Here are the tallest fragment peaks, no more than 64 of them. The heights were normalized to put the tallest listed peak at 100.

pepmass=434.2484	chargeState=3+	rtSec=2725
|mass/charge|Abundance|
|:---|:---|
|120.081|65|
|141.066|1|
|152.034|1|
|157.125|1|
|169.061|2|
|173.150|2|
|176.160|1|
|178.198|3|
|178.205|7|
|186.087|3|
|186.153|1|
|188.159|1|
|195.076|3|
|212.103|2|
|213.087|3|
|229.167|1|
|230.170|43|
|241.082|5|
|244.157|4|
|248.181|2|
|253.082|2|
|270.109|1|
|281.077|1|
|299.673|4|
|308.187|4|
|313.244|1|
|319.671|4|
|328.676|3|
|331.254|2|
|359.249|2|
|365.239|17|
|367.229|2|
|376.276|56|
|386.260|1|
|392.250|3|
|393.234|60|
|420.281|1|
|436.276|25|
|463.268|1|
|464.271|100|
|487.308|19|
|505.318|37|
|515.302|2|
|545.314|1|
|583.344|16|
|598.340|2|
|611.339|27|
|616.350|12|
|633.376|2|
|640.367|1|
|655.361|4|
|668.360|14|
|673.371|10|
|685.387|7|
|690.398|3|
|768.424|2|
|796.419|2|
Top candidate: (tmt)-YAFGQEK(tmt), 99%
Mods: a TMT 6/10/11-plex tag on the N-terminus and a TMT 6/10/11-plex tag on K7
Formula: C55[13C]8H95N11[15N]2O16
Intensity explained: 87%
Protein's organism: Mus musculus
Measured neutral mass: 1299.723 Da
Fragment matches:
120.081 imm. F
186.087 int. GQ
230.170 intact tag
244.157 y2-H2O++
308.187 y3-H2O++
359.249 y1-NH3+
365.239 a1+
376.276 y1+
393.234 b1+
436.276 a2+
464.271 b2+
487.308 y2-H2O+
505.318 y2+
583.344 a3+
611.339 b3+
616.350 y3-NH3+
633.376 y3+
640.367 a4+
668.360 b4+
673.371 y4-NH3+
690.398 y4+
768.424 a5+
796.419 b5+

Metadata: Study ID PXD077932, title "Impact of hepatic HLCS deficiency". Sample from Mus musculus. Conditions of this sample: run type: fraction series; material: liver; genotype: Hlcs floxed; time: 24 h fasted; tmt mix: eGFP-injected control and iCre-injected Hlcs liver knockout; fraction: 7. Enzyme: trypsin. The instrument in this experiment was Orbitrap Fusion Lumos; ions were fragmented by HCD.